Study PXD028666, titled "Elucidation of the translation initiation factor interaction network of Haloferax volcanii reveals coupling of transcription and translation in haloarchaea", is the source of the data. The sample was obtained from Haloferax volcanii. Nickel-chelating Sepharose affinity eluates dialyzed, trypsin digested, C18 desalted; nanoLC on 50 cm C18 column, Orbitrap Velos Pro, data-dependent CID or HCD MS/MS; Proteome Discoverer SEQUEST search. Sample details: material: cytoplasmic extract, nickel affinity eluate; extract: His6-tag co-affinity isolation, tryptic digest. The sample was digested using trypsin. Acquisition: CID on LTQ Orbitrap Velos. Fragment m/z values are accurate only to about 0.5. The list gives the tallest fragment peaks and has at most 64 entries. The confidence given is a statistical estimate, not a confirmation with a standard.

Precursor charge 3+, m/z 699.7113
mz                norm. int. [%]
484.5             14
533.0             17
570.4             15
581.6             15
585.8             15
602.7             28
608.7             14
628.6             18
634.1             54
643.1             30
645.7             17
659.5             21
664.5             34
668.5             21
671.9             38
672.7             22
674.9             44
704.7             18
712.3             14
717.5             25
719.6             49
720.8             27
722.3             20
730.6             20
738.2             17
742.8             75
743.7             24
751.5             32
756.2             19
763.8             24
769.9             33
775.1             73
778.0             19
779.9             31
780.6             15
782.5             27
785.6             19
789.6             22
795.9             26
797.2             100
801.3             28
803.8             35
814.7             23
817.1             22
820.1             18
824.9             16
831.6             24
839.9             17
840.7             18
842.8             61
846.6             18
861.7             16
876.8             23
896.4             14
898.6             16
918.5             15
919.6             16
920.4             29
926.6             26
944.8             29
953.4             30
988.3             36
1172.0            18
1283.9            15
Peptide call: DISDLDIGELVLPGTVVDAR
Probability correct: 0.60
Also possible: something else [0.40]
Measured neutral mass: 2096.112 Da
Fragment matches:
m/z 719.6: b14++
m/z 769.9: b15++
m/z 717.5: y7+
m/z 659.5: b6+
m/z 570.4: y11++
m/z 585.8: b11++